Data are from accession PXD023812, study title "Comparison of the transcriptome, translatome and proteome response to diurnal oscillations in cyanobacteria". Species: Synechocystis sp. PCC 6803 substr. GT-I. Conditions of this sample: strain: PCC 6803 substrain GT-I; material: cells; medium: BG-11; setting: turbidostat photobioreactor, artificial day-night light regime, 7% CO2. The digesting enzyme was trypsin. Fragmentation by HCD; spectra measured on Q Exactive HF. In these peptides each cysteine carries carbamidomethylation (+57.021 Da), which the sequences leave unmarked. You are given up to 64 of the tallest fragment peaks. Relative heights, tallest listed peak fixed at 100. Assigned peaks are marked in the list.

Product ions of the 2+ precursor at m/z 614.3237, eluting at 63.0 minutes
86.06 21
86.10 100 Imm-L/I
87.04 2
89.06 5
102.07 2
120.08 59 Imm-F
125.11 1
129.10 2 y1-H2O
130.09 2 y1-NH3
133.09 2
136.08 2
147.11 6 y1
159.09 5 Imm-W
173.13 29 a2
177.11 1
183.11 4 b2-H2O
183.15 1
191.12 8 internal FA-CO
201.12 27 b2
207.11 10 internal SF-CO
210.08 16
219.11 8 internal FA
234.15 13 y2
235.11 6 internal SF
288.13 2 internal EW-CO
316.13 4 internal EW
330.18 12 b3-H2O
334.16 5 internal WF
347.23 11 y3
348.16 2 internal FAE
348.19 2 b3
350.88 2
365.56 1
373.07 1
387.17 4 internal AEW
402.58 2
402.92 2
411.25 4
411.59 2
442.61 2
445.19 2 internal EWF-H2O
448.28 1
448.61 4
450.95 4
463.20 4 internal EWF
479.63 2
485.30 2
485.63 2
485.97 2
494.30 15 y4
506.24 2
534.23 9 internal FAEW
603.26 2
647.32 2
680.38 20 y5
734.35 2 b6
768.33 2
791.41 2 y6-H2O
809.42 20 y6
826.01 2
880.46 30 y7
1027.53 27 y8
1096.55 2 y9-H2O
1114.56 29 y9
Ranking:
1) ISFAEWFLSK (prob. 0.99)
Modified residues: none
Elemental formula: C61H86N12O15
Theoretical neutral mass: 1226.6336 Da
Mass error: -0.6 ppm
Cleavages seen: 9 of 9
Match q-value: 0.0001
Measured neutral mass: 1226.633 Da
Stretches of unproven order: none